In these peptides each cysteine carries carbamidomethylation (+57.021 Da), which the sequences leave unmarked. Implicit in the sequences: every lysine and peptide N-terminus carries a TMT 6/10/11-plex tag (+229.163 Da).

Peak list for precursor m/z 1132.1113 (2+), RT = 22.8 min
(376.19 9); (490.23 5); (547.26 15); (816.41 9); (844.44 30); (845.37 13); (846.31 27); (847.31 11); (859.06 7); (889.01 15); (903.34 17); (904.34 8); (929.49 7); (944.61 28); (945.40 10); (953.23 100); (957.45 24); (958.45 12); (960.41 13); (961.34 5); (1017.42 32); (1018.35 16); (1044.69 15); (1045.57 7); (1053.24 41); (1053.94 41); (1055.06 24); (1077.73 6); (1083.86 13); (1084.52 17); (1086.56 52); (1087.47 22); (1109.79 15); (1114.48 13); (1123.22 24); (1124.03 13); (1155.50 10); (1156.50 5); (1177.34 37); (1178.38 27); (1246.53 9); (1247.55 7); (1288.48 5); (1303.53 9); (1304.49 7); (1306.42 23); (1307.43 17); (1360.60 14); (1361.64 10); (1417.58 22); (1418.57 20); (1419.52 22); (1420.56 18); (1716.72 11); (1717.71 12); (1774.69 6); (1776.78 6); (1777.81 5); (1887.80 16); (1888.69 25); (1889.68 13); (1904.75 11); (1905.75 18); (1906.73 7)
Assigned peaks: 376.19 (y1 +K), 490.23 (y2 +N), 547.26 (y3 +G), 846.31 (y5 +PW[+15.9949]), 903.34 (y6 +G), 960.41 (y7 +G), 1017.42 (y8 +G), 1177.34 (y9 +C), 1306.42 (y10 +E), 1419.52 (y11 +L), 1776.78 (y12 +K), 889.01 (y12 2+), 1904.75 (y14 +GA), 953.23 (y14 2+), 844.44 (b4), 957.45 (b5 +L), 1086.56 (b6 +E), 1246.53 (b7 +C), 1303.53 (b8 +G), 1360.60 (b9 +G), 1417.58 (b10 +G), 1716.72 (b12 +PW[+15.9949]), 859.06 (b12 2+), 1887.80 (b14 +GN), 1288.48 (y10-H2O), 816.41 (a4), 929.49 (a5), 1123.22 (p-H2O 2+), 845.37 (b4 M+1), 847.31 (y5 M+1), 904.34 (y6 M+1), 958.45 (b5 M+1), 961.34 (y7 M+1), 1018.35 (y8 M+1), 1087.47 (b6 M+1), 1178.38 (y9 M+1), 1247.55 (b7 M+1), 1304.49 (b8 M+1), 1307.43 (y10 M+1), 1361.64 (b9 M+1), 1418.57 (b10 M+1), 1420.56 (y11 M+1), 1717.71 (b12 M+1), 1777.81 (y12 M+1)
Match: EGAKLECGGGPW[+15.9949]GNK (prob. 0.70) / EGAKLECGGGP[+15.9949]WGNK (prob. 0.05)
The site of the modification is ambiguous.

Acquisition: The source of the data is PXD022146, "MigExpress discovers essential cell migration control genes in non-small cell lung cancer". Sample species: Homo sapiens. The digest was prepared with trypsin. Data were collected with CID fragmentation on Orbitrap Fusion Lumos. MS2 resolution: low (0.5 m/z tolerance).